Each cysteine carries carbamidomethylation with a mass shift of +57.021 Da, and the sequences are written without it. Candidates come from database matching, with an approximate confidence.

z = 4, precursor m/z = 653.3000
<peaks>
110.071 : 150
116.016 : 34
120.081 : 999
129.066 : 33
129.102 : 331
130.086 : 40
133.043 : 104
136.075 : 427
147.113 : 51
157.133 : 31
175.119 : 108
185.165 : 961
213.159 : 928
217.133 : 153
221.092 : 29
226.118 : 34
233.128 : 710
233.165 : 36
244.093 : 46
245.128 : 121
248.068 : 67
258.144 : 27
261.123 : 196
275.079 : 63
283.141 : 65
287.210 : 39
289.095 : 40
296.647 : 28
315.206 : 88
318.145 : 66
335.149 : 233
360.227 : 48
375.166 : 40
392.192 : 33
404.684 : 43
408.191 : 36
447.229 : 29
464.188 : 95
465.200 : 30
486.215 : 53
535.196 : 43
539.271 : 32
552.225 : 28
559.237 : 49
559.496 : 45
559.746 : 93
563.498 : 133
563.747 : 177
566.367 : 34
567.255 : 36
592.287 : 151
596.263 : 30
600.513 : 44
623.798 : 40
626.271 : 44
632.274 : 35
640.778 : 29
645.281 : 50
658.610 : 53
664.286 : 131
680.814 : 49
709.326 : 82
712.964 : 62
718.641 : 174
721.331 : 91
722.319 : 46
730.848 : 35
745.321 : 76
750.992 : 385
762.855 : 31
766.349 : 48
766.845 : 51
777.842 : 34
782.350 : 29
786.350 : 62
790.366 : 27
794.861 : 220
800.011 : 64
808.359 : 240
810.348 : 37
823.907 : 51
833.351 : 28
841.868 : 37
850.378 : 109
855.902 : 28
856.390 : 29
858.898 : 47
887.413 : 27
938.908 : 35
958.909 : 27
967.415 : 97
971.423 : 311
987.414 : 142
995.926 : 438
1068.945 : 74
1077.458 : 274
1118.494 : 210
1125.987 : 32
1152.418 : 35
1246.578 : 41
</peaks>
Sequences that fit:
#1 VLFPYGGCQGNGNKFYSEKECR (0.99)
Error: -3.2 ppm; Backbone bonds with an ion: 20 of 21; Protein's organism: Homo sapiens; Precursor neutral mass: 2609.171 Da
Ions assigned: 120.081 immonium F, 133.043 immonium C(cam), 136.075 immonium Y, 175.119 y1, 185.165 a2, 213.159 b2, 217.133 int FP-CO, 221.092 int YG, 233.128 int PY-CO, 245.128 int FP, 258.144 int EK, 261.123 int PY, 275.079 int GGC, 289.095 int CQ, 296.647 y4++, 318.145 int PYG, 335.149 y2, 360.227 b3, 375.166 int PYGG, 404.684 y6++, 408.191 int FPY, 464.188 y3, 486.215 y7++, 535.196 int PYGGC, 559.746 y8++, 563.498 y19++++, 563.747 y19++++ isotope, 592.287 y4, 623.798 y9++, 626.271 y15+++, 645.281 y16+++, 664.286 y17+++, 680.814 y10++, 709.326 y11++, 718.641 y18+++, 721.331 y5, 750.992 y19+++, 766.349 y12++, 766.845 y12++ isotope, 786.350 y13-NH3++, 794.861 y13++, 800.011 y20+++, 808.359 y6, 850.378 y14-NH3++, 858.898 y14++, 938.908 y15++, 958.909 y16-NH3++, 967.415 y16++, 971.423 y7, 987.414 y17-NH3++, 995.926 y17++, 1068.945 y18-NH3++, 1077.458 y18++, 1118.494 y8, 1125.987 y19++, 1246.578 y9

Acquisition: Species of origin: Homo sapiens. Conditions of this sample: material: urine; clinical group: healthy; extract: protein fraction (ultrafiltration retentate, digested); fraction: fraction 7-9; method: LC-MS/MS, Q Exactive. Fragmentation technique: HCD.